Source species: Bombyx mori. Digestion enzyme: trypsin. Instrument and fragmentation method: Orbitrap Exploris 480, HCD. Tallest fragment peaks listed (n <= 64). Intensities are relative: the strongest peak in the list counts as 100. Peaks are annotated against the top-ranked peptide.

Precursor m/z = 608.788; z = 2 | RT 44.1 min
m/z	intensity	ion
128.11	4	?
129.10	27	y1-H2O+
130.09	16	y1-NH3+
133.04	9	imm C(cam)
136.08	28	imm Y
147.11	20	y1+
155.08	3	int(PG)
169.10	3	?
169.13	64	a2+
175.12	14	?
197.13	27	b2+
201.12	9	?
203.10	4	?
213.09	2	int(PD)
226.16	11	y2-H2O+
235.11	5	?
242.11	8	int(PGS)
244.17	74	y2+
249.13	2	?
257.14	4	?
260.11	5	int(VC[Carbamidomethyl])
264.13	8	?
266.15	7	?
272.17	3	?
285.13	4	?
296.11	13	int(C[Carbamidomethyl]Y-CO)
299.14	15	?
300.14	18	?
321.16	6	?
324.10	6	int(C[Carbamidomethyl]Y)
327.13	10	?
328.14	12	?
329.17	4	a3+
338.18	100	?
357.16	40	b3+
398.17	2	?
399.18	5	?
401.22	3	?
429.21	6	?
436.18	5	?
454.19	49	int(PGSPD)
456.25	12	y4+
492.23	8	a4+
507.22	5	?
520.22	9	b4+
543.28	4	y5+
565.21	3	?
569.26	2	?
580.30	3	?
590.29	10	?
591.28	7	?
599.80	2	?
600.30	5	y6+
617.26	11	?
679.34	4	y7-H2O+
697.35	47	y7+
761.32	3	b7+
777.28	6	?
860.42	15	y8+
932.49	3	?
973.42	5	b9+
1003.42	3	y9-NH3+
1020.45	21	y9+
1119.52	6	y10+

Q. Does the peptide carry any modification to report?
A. Yes, it is modified: carbamidomethylation on C3.

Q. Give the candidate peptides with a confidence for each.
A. PVC[Carbamidomethyl]YPGSPDPK, 0.99

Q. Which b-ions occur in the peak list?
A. b2, b3, b4, b7 and b9.